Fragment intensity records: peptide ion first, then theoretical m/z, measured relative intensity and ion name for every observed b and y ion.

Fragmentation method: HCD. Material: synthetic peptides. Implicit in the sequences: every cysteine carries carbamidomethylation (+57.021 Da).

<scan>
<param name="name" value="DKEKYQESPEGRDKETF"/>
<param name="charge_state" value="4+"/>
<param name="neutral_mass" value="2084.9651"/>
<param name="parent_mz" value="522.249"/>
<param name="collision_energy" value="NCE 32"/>
<x>166.086 244.129 267.134 373.172 426.714 501.267 504.735 521.574 539.762 571.941 583.278 607.287 614.955 640.969 647.799 657.653 793.360 1008.463</x>
<y>1000 199 297 89 444 141 190 151 414 106 355 159 280 108 254 85 250 64</y>
<ion>"y_1" "b_2" "y_2" "b_3" "y_7++" "b_4" "b_8++" "b_13+++" "y_9++" "y_14+++" "y_10++" "b_15+++" "y_15+++" "b_16+++" "y_11++" "y_16+++" "y_13++" "b_8"</ion>
</scan>

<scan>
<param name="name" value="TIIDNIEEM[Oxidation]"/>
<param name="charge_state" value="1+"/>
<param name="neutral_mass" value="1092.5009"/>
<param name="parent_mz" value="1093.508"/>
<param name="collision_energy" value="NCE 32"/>
<x>166.053 215.139 295.096 328.223 424.138 443.250 537.222 557.293 670.377 799.420</x>
<y>570 1000 324 241 92 360 118 505 469 38</y>
<ion>"y_1" "b_2" "y_2" "b_3" "y_3" "b_4" "y_4" "b_5" "b_6" "b_7"</ion>
</scan>

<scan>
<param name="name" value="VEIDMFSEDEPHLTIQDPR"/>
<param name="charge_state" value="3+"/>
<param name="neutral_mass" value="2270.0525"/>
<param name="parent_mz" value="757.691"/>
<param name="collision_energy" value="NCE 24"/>
<x>175.119 229.118 272.172 342.202 457.229 515.257 538.796 588.270 603.317 628.341 660.831 725.352 729.389 735.338 768.868 842.402 907.923 965.436 1000.451 1021.978</x>
<y>34 654 1000 75 104 24 48 79 39 24 54 70 74 44 291 324 120 300 38 329</y>
<ion>"y_1" "b_2" "y_2" "b_3" "b_4" "y_4" "y_9++" "b_5" "y_10++" "y_5" "y_11++" "y_12++" "y_6" "b_6" "y_13++" "y_14++" "y_15++" "y_16++" "b_17++" "y_17++"</ion>
</scan>

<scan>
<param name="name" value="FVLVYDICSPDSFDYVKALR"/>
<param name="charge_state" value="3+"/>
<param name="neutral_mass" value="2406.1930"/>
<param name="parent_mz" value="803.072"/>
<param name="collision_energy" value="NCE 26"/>
<x>175.119 247.144 288.203 359.240 360.228 459.297 487.335 549.801 622.360 655.841 699.357 737.387 779.372 835.914 893.427 974.959 1024.493 1024.987 1081.035 1098.594 1310.674 1397.706</x>
<y>244 1000 89 44 918 195 47 41 36 274 237 133 505 339 448 909 401 436 332 130 184 117</y>
<ion>"y_1" "b_2" "y_2" "y_3" "b_3" "b_4" "y_4" "y_9++" "b_5" "y_11++" "y_12++" "b_6" "y_13++" "y_14++" "y_15++" "y_16++" "y_17++" "b_17++" "y_18++" "y_9" "y_11" "y_12"</ion>
</scan>

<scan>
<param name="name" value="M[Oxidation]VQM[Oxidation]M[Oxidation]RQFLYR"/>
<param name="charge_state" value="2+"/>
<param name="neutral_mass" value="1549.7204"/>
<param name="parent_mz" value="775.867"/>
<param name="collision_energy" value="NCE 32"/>
<x>175.119 247.111 338.182 375.170 441.751 451.266 515.269 598.335 702.350 726.393</x>
<y>1000 207 221 150 180 138 118 153 155 278</y>
<ion>"y_1" "b_2" "y_2" "b_3" "y_6++" "y_3" "y_7++" "y_4" "y_10++" "y_5"</ion>
</scan>

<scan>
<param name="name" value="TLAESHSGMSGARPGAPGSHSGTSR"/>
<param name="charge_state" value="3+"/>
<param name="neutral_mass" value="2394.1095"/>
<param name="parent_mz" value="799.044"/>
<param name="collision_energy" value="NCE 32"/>
<x>175.119 215.139 286.176 415.219 697.848 741.364 835.395 878.911 885.417 947.440 990.956 1055.478 1090.996 1110.529</x>
<y>72 246 105 66 92 153 575 1000 82 496 623 280 473 117</y>
<ion>"y_1" "b_2" "b_3" "b_4" "y_15++" "y_16++" "y_18++" "y_19++" "y_9" "y_20++" "y_21++" "y_22++" "y_23++" "y_12"</ion>
</scan>